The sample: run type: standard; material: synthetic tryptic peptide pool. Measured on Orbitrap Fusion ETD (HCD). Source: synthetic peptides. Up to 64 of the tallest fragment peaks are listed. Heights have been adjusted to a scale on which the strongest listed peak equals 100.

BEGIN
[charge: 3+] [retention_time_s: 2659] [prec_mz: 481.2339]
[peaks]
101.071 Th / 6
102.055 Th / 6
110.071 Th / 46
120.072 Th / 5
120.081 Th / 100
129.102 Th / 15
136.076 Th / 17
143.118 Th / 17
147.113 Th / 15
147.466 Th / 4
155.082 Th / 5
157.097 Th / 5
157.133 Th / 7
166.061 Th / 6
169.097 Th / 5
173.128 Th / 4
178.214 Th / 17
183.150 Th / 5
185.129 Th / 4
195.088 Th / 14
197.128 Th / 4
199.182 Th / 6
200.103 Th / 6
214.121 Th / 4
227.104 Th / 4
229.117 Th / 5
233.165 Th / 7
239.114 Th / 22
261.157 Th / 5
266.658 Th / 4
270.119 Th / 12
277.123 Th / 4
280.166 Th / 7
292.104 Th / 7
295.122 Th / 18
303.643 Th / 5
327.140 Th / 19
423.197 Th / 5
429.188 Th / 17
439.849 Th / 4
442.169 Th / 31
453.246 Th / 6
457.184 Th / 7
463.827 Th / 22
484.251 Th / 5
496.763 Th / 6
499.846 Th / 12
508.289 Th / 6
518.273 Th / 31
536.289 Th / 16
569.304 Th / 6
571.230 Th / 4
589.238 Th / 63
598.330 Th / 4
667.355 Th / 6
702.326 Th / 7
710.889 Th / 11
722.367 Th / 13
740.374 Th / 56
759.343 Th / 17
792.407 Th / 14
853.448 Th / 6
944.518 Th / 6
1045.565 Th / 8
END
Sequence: THPSIFGIFDGHGG
Assignment confidence: almost certain, 99%
Modifications: none; Formula: C66H92N18O19; Cleavages seen: 9 of 13; Measured neutral mass: 1440.680 Da; Peptide ends: one end was not made by the enzyme
Matched peaks: y3 (270.119); y4 (327.140); y5 (442.169); y6 (589.238); y6^2 (295.122); y7 (702.326); y8 (759.343); b2 (239.114); b4 (423.197); b5 (536.289); b7 (740.374); y6-H2O (571.230); b5-H2O (518.273); b7-H2O (722.367); a5 (508.289); int. GH (195.088); int. IF-CO (233.165); int. IF (261.157); int. FDGH (457.184); imm(H) (110.071); imm(F) (120.081)